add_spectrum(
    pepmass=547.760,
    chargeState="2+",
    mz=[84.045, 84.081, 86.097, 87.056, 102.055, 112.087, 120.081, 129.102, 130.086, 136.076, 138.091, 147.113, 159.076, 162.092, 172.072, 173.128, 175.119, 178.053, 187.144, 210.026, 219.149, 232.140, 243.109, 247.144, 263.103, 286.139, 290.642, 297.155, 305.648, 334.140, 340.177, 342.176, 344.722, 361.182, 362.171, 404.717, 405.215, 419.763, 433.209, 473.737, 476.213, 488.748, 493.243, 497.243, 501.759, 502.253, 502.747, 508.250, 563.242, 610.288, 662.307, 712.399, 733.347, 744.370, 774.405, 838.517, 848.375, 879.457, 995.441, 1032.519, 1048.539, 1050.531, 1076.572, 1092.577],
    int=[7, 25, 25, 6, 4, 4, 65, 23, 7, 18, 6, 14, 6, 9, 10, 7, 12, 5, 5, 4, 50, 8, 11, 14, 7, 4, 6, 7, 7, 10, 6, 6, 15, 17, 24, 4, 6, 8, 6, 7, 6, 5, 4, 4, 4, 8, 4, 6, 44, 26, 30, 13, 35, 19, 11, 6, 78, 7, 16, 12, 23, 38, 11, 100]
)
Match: VFDAVSDEGR
Estimated confidence: very high
Modified residues: none; Elemental formula: C46H71N13O18; Monoisotopic mass: 1093.5040 Da; From protein: Beta-glucosidase (SAMN05444388_11731, A0A1M5VF66); Position in protein: 103-112; Measured neutral mass: 1093.505 Da; Order taken from the database: none
Peak identities:
m/z 84.045: E-H2O immonium
m/z 102.055: E immonium
m/z 112.087: R-NH3 immonium
m/z 120.081: F immonium
m/z 175.119: y1
m/z 219.149: a2
m/z 232.140: y2
m/z 247.144: b2
m/z 263.103: internal FD
m/z 286.139: internal DAV
m/z 334.140: internal FDA
m/z 361.182: y3
m/z 362.171: b3
m/z 405.215: a4
m/z 433.209: b4
m/z 476.213: y4
m/z 563.242: y5
m/z 662.307: y6
m/z 733.347: y7
m/z 848.375: y8
m/z 995.441: y9

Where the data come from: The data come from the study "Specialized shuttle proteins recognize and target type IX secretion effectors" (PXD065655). Sample organism: Flavobacterium johnsoniae. Sample conditions: strain: CJ1827 (streptomycin-resistant derivative of ATCC 17061); material: cell lysate; medium: Casitone Yeast Extract (CYE); extract: anti-GFP co-immunoprecipitation after DSSO cross-linking. Proteolytic enzyme: trypsin. Instrument: Q Exactive Plus. Where isotope peaks gave a fragment's charge, it was converted to its singly charged m/z.